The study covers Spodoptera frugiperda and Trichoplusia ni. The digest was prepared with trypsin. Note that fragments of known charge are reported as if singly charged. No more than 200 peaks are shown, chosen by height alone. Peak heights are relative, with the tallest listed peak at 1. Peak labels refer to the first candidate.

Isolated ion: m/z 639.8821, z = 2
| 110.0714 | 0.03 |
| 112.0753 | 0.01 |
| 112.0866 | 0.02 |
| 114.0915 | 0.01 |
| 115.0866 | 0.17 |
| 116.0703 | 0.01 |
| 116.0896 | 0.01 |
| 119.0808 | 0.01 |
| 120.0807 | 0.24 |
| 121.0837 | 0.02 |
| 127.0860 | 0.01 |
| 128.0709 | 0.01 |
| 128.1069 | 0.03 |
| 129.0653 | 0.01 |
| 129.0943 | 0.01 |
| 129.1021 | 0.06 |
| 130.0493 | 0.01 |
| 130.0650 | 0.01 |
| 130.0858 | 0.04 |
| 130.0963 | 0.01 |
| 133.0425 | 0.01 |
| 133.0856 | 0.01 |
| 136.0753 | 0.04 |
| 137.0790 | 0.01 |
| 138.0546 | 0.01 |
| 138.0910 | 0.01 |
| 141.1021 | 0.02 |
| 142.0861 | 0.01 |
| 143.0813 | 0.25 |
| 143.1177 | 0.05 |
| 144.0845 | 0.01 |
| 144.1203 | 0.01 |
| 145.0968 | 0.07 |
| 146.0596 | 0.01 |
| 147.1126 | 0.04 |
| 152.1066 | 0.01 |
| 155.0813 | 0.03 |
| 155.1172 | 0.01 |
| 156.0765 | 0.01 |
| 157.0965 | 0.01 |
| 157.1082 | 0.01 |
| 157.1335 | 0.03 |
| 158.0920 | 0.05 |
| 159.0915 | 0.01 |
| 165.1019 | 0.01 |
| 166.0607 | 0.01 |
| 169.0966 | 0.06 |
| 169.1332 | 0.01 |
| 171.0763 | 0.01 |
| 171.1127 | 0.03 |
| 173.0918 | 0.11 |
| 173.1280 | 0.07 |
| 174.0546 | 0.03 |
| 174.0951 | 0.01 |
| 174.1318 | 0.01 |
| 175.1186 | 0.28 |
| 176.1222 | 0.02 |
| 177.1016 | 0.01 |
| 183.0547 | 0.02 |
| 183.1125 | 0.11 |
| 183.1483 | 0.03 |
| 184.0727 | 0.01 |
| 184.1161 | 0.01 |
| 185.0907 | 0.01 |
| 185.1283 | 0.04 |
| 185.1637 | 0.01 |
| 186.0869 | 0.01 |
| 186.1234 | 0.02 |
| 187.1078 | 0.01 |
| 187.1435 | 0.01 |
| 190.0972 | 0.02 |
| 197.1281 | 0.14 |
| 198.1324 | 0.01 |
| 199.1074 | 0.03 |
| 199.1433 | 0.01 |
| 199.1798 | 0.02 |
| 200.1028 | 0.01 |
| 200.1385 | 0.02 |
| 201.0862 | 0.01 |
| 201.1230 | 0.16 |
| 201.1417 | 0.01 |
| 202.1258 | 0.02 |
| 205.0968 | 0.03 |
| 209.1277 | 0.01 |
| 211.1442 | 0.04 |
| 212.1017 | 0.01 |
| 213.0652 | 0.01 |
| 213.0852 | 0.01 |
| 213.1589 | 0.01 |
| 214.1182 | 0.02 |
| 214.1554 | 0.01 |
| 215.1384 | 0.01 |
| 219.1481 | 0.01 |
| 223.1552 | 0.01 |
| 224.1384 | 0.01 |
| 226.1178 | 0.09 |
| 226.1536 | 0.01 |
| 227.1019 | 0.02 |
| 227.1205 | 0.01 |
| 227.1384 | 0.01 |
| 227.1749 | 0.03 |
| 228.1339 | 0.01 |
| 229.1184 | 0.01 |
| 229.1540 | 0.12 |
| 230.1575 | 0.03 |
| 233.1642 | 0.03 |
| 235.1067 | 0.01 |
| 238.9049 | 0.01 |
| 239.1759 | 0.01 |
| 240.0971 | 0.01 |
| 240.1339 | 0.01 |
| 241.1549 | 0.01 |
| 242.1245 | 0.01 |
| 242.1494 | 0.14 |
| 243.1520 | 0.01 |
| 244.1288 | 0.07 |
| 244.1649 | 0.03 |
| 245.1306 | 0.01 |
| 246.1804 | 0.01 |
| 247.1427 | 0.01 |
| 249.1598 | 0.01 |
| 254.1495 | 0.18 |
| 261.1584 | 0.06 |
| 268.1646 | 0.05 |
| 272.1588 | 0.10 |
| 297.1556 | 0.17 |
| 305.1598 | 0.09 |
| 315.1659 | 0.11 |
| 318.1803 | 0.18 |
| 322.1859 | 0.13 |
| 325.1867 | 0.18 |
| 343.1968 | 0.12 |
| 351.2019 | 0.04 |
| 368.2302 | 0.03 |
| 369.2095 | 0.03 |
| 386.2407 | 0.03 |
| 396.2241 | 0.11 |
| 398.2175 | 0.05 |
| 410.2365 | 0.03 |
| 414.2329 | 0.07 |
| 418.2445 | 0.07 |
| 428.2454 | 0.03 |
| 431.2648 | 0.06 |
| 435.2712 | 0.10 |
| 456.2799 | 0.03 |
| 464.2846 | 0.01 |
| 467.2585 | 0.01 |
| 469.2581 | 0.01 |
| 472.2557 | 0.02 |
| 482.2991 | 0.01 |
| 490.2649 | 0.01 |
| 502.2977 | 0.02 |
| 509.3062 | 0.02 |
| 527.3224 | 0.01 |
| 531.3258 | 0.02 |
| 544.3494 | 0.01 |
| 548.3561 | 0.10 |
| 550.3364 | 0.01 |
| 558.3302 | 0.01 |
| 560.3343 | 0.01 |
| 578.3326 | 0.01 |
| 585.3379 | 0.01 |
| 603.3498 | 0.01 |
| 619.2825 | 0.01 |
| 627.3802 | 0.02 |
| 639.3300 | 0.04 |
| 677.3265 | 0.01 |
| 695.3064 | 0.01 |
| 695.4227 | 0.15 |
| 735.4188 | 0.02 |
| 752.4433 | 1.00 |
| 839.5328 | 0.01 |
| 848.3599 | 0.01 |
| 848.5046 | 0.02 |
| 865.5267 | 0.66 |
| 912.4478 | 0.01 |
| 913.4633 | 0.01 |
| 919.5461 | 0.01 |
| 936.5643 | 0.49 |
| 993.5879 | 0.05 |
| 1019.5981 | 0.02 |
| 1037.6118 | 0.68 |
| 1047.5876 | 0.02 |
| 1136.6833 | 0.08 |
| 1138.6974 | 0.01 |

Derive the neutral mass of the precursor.
The value is 1277.750 Da, the product of (m/z − 1.00728) and 2.

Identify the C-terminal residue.
Arginine, symbol R.

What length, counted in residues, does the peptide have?
Its length is 12 residues.

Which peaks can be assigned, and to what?
y1 +R = 175.1186, y2 +F = 322.1859, y3 +L = 435.2712, y4 +L = 548.3561, y5 +F = 695.4227, y6 +G = 752.4433, y7 +L = 865.5267, y8 +A = 936.5643, y9 +T = 1037.6118, y10 +V = 1136.6833, b2 +AA = 143.0813, b3 +V = 242.1494, b4 +T = 343.1968, b5 +A = 414.2329, b6 +L = 527.3224, y1-H2O = 157.1082, y1-NH3 = 158.0920, y2-NH3 = 305.1598, y3-NH3 = 418.2445, y4-NH3 = 531.3258, y6-NH3 = 735.4188, y7-NH3 = 848.5046, y8-NH3 = 919.5461, y9-H2O = 1019.5981, y10-NH3²⁺ = 560.3343, b3-H2O = 224.1384, b4-H2O = 325.1867, b5-H2O = 396.2241, b6-H2O = 509.3062, a2 = 115.0866, a3 = 214.1554, a5 = 386.2407, internal-AV-CO = 143.1177, internal-TA-CO = 145.0968, internal-TA-H2O = 155.0813, internal-AL-CO = 157.1335, internal-AV = 171.1127, internal-TA = 173.0918, internal-VT-CO = 173.1280, internal-GF-CO = 177.1016, internal-VT-H2O = 183.1125, internal-AL = 185.1283, internal-LL-CO = 199.1798, internal-VT = 201.1230, internal-GF = 205.0968, internal-LL = 227.1749, internal-FL-CO = 233.1642, internal-AVT-H2O = 254.1495, internal-FL = 261.1584, internal-AVT = 272.1588, internal-LGF = 318.1803, internal-LGFL = 431.2648, imm. R-NH3 = 112.0866, imm. F = 120.0807, a2 13C = 116.0896, imm. F 13C = 121.0837, b2 13C = 144.0845, internal-AV-CO 13C = 144.1203, internal-TA 13C = 174.0951, internal-VT-CO 13C = 174.1318, y1 13C = 176.1222, internal-VT-H2O 13C = 184.1161, internal-VT 13C = 202.1258, b3 13C = 243.1520

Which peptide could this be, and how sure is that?
1) AAVTALGFLLFR - 99%

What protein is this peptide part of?
26S proteasome non-ATPase regulatory subunit 1 (LOC118267453, A0A2H1W0Q6, Spodoptera frugiperda), residues 620 to 631.